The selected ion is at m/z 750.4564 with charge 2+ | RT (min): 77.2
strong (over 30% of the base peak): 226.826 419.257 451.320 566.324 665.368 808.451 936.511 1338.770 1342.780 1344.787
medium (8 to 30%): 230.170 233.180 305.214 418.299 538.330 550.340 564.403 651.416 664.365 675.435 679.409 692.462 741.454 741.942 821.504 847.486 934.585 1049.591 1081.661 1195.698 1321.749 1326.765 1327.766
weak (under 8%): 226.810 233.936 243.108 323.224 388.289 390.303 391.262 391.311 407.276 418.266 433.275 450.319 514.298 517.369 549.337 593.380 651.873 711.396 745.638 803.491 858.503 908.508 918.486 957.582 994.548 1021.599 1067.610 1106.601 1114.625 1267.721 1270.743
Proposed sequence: (tmtpro)-NFLEQLK(tmtpro) (confident)
Mods: a TMTpro tag on the N-terminus and a TMTpro tag on K7 | Elemental formula: C57[13C]14H116N12[15N]4O18 | Monoisotopic mass: 1498.9005 Da | Precursor error: -1.5 ppm | Bond coverage: 6 of 6 | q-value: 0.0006 | Precursor neutral mass: 1498.898 Da
Fragment matches: {"whole tag": 305.21, "a1+": 391.26, "b1+": 419.26, "y1+": 451.32, "a2+": 538.33, "y2+": 564.40, "b2+": 566.32, "a3+": 651.42, "y3-NH3+": 675.44, "b3+": 679.41, "y3+": 692.46, "precursor-H2O++": 741.45, "precursor-NH3++": 741.94, "y4-H2O+": 803.49, "b4+": 808.45, "y4+": 821.50, "y5+": 934.59, "b5+": 936.51, "a6+": 1021.60, "b6+": 1049.59, "y6+": 1081.66}

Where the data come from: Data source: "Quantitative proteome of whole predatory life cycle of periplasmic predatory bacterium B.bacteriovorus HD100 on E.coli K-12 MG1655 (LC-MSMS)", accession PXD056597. This one is from Bdellovibrio bacteriovorus HD100. The sample: strain: HD100 and K-12 MG1655; material: cell pellet; genotype: wild type; medium: Ca/HEPES buffer. Digestion enzyme: trypsin. MS/MS acquired on Orbitrap Fusion Lumos.